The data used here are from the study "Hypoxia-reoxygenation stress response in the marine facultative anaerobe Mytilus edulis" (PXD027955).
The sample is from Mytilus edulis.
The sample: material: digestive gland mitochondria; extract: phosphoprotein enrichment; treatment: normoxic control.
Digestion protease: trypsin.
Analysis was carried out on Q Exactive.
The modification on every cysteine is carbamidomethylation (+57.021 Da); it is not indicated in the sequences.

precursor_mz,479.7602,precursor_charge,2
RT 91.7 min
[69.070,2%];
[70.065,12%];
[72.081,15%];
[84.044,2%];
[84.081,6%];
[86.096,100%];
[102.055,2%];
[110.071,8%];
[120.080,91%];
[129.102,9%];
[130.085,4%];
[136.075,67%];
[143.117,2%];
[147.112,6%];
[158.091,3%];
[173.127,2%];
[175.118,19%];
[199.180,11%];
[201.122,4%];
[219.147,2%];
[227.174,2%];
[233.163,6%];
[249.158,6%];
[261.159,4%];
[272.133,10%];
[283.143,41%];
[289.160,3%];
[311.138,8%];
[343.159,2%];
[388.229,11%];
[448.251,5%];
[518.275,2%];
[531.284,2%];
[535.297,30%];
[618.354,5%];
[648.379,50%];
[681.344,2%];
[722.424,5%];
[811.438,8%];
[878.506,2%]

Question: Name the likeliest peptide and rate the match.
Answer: FYLFVNR (confidence 0.99)

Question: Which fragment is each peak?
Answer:
72.08	imm V
86.10	imm L/I
120.08	imm F
136.08	imm Y
158.09	y1-NH3+
175.12	y1+
233.16	internal LF-CO
261.16	internal LF
272.13	y2-NH3+
283.14	a2+
289.16	y2+
311.14	b2+
388.23	y3+
518.28	y4-NH3+
535.30	y4+
648.38	y5+
811.44	y6+